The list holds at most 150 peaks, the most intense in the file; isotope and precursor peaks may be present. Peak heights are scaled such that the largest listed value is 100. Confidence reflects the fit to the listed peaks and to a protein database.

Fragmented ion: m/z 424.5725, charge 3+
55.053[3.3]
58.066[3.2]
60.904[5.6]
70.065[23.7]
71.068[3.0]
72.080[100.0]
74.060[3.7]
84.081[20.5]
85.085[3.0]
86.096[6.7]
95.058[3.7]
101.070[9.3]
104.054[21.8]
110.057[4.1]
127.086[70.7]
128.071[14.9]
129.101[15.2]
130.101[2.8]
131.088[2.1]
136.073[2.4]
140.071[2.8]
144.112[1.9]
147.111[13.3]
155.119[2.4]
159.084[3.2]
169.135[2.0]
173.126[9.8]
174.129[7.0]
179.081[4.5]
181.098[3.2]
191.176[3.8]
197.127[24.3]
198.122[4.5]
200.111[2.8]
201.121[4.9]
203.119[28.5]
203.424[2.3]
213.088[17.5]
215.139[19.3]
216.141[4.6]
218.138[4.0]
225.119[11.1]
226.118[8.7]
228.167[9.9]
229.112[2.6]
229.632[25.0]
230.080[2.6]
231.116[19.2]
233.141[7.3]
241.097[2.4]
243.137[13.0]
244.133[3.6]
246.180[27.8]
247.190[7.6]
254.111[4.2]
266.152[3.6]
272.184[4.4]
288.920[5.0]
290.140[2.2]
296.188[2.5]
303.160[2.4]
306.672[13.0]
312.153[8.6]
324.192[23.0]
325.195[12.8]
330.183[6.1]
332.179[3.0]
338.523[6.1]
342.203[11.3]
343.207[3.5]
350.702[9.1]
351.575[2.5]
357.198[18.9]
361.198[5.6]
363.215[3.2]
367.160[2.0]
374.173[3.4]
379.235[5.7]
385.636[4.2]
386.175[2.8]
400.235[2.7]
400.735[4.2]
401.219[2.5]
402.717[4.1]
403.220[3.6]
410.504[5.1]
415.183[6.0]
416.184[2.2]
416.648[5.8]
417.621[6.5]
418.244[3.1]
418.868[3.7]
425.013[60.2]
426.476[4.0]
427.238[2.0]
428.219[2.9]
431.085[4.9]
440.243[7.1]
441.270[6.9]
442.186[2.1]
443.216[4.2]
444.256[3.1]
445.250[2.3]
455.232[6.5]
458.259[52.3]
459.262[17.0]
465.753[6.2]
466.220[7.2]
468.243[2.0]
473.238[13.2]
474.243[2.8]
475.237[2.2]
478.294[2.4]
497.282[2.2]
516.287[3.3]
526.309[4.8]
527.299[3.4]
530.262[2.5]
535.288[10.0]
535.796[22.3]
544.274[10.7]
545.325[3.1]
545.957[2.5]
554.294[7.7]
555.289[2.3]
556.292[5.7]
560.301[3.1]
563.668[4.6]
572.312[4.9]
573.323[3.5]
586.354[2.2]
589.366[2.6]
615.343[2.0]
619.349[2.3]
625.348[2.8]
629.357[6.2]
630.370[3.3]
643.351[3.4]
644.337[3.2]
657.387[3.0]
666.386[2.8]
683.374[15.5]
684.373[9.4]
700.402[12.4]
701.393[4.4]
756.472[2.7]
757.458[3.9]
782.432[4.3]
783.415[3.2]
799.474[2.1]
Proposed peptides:
1) ELVMVAK(+43.01)PDVK, probability 0.90
Mods: carbamylation on K7 | Calculated mass: 1270.6955 Da | Error: +0.1 ppm | Share of listed intensity explained: 51% | Cleavages seen: 8 of 10 | Observed mass: 1270.696 Da | Order not shown by the fragments: E1-L2, P8-D9
Marked peaks:
y1 +K	147.111
y1++	74.060
y2 +V	246.180
y4 +PD	458.259
y4++	229.632
y5 +K(+43.01)	629.357
y6 +A	700.402
y6++	350.702
y7 +V	799.474
y7++	400.235
y8++ +M	465.753
b2 +EL	243.137
b3 +V	342.203
b4 +M	473.238
b5 +V	572.312
b6 +A	643.351
y1-H2O	129.101
y4-H2O	440.243
y5-NH3++	306.672
y6-NH3	683.374
y7-NH3	782.432
b2-H2O	225.119
b3-H2O	324.192
b4-H2O	455.232
b5-H2O	554.294
b6-H2O	625.348
a2	215.139
a4	445.250
int. VM-CO	203.119
int. PD	213.088
int. VM	231.116
int. PDV	312.153
int. VMV	330.183
int. VMVA	401.219
immonium P	70.065
immonium V	72.080
immonium K-NH3	84.081
immonium L/I	86.096
immonium M	104.054
immonium P isotope	71.068
immonium K-NH3 isotope	85.085
a2 isotope	216.141
b3 isotope	343.207
y4 isotope	459.262
b4 isotope	474.243
y6-NH3 isotope	684.373

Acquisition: The origin of the sample is Haloferax mediterranei ATCC 33500. Experimental condition: strain: R-4 (ATCC 33500); material: membrane fraction (detergent micelles); genotype: wild type; treatment: anaerobic with 50 mM nitrate (denitrifying); time: 6 days anaerobic incubation; medium: 20% salt water with 0.5% yeast extract; extract: Triton X-100 solubilised membrane proteins; method: reversed-phase peptide LC, positive ESI QTOF, Auto MS/MS. Proteolysis: trypsin. Fragmentation used: CID.